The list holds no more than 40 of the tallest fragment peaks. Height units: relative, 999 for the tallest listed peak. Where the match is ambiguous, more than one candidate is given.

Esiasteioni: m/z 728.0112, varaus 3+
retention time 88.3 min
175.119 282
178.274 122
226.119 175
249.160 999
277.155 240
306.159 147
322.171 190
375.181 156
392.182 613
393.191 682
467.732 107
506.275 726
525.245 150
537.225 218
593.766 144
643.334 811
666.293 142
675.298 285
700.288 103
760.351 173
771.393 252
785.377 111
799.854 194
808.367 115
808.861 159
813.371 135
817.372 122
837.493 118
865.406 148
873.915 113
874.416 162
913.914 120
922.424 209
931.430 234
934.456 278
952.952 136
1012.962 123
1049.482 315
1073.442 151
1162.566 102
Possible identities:
#1 IYDLNTIYIDYQHLSMR with an aluminium ion in place of three protons (+23.958 Da); the site is not settled (prob. 0.90)
From protein: DNA replication licensing factor MCM6 (MCM6, P53091) | Residues: 145-161 | Protein's organism: Saccharomyces cerevisiae | Neutral mass: 2181.012 Da
What each peak is:
175.12: y1
306.16: y2
393.19: y3
506.28: y4
643.33: y5
322.17: y5(2+)
771.39: y6
934.46: y7
467.73: y7(2+)
1073.44: y8
537.23: y8(2+)
593.77: y9(2+)
675.30: y10(2+)
277.16: b2
392.18: b3
375.18: y3-H2O
666.29: y10-H2O(2+)
249.16: a2

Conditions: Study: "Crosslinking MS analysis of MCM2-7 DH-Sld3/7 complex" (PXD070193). The sample is from Saccharomyces cerevisiae. Conditions of this sample: run type: fraction series; material: purified MCM2-7 double hexamer-Sld3/Sld7 protein complex; treatment: BS3 crosslinking; dose: 5 mM BS3; extract: tryptic peptides, size exclusion enriched crosslinked peptides; fraction: SEC fraction 9. The peptides result from digestion with trypsin. Data acquired on Orbitrap Fusion Lumos.